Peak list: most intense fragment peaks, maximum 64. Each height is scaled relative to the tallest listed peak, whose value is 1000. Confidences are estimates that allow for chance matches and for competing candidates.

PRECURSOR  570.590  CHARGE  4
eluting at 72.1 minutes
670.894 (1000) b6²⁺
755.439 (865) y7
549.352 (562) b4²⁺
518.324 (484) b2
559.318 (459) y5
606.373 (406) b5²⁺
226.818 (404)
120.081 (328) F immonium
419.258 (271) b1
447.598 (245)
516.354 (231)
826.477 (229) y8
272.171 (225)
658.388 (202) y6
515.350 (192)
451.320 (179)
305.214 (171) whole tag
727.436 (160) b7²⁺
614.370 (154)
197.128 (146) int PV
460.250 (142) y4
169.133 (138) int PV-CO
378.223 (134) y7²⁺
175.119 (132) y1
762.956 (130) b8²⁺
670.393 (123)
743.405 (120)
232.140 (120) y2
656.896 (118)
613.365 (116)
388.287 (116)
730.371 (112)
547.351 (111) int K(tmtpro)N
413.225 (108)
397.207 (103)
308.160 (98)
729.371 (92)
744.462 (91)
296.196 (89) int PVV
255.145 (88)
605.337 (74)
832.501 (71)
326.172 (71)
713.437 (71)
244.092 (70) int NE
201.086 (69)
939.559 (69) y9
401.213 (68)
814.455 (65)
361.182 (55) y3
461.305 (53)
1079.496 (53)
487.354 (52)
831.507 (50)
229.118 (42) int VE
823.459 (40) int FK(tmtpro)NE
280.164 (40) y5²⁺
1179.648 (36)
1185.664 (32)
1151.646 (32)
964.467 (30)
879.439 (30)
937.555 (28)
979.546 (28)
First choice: (tmtpro)-NVFK(tmtpro)NEIAPVVVEGR [0.99]
Mods: a TMTpro tag on the N-terminus and a TMTpro tag on K4
Molecular formula: C91[13C]14H173N23[15N]4O28
Calculated monoisotopic mass: 2278.3294 Da
Bonds covered: 13 of 14
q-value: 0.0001
From protein: Probable acetyl-CoA acetyltransferase (Bd2095, Q6MLB9)
Location: 193-207
Order not fixed by the main ion series: F3-K4

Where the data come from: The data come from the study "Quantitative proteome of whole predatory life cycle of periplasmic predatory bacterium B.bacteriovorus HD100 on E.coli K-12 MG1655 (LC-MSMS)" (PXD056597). Sample: Bdellovibrio bacteriovorus HD100. Sample details: strain: HD100 and K-12 MG1655; material: cell pellet; genotype: wild type; medium: Ca/HEPES buffer. Proteins were digested with trypsin. Instrument of acquisition: Orbitrap Fusion Lumos.